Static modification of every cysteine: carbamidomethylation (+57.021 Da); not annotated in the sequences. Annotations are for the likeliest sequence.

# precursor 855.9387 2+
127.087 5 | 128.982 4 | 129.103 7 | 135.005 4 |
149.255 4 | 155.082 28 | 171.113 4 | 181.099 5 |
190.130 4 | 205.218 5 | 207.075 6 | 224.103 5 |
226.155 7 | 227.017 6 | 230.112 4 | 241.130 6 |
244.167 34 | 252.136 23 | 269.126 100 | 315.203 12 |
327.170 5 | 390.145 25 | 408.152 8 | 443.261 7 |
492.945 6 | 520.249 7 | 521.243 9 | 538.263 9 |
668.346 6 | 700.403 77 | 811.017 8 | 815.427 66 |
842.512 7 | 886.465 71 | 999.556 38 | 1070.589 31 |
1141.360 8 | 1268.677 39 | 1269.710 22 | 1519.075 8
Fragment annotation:
ion	m/z
y2	244.17
y3	315.20
y4	443.26
y7	700.40
y8	815.43
y9	886.47
y10	999.56
y11	1070.59
y13	1268.68
y1-H2O	129.10
y2-H2O	226.16
int PG-CO	127.09
int PG	155.08
int PGN	269.13
int PGNPTA	538.26
First choice: SSPGNPTALAN(deam)GTVQAPK
Confidence: very high, 99%
Modifications: deamidation on N11
Molecular formula: C72H119N21O27
Error: +2.6 ppm
Matched intensity: 73%
Cleavages seen: 9 of 17
Protein match: Lysophospholipid acyltransferase LPCAT4 (LPCAT4, Q643R3)
Position in protein: 503-520
Order taken from the database: S1-N5, P6-T7, G12-V14, P17-K18

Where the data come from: Organism of origin: Homo sapiens. MS/MS fragmentation: HCD.